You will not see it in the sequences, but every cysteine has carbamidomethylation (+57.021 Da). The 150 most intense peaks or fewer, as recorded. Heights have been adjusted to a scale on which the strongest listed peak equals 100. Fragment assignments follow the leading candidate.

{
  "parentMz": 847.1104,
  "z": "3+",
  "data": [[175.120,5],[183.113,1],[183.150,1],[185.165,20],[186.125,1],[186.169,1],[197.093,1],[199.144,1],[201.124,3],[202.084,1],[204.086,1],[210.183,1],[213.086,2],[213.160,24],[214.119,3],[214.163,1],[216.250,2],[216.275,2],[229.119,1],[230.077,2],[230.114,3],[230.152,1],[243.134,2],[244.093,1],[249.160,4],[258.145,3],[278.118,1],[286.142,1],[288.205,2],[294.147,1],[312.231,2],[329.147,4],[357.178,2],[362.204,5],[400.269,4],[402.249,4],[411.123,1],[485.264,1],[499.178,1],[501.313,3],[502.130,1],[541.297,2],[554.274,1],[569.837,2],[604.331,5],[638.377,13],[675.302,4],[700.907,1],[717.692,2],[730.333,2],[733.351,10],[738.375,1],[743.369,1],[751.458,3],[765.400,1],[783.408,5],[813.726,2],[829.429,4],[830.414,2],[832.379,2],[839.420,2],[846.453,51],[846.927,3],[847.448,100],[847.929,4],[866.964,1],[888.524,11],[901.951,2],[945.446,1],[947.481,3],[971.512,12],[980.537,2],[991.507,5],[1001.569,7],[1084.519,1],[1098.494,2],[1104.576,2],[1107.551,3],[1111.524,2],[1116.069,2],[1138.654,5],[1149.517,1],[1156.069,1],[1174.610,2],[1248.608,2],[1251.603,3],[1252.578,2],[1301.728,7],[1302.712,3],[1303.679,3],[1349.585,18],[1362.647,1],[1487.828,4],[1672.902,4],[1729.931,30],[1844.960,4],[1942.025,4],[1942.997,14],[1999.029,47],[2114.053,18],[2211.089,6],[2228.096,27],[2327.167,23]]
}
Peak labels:
175.12 → y1
185.17 → a2
186.13 → internal VN-CO
186.17 → a2 isotope
199.14 → internal VV
202.08 → internal ND-CO
213.09 → internal PD
213.16 → b2
214.12 → internal VN
214.16 → b2 isotope
230.08 → internal ND
312.23 → b3
329.15 → internal VND
402.25 → y4
501.31 → y5
541.30 → b5
569.84 → y10++
638.38 → y6
700.91 → y12++
743.37 → y21+++
751.46 → y7
888.52 → y8
971.51 → y18++
991.51 → y19-NH3++
1138.65 → y10
1174.61 → b23-NH3++
1301.73 → y11
1487.83 → y13
1672.90 → y15
1729.93 → y16
1844.96 → y17
1942.03 → y18
1999.03 → y19
2114.05 → y20
2211.09 → y21-NH3
2228.10 → y21
2327.17 → y22
Proposed peptide: LVVNDGPDGGQSVYHIHIHVLGGR (high)
Molecular formula: C112H175N35O33
Calculated mass: 2538.3092 Da
Mass error: +0.1 ppm
Matched intensity: 48%
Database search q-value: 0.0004
Source protein: Histidine triad nucleotide-binding protein 1 (hint1, Q642J0)
Species: Danio rerio
Observed mass: 2538.309 Da
Residues whose order the peaks leave open: L1-V2, G10-Q11, H15-I16, L21-G23

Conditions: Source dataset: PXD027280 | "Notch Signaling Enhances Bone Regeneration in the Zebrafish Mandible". The sample comes from Danio rerio. The sample: material: regenerating mandible tissue. Digested with trypsin. Data were collected on Q Exactive HF. Fragment m/z values are singly charged equivalents where a charge could be assigned, and as recorded otherwise.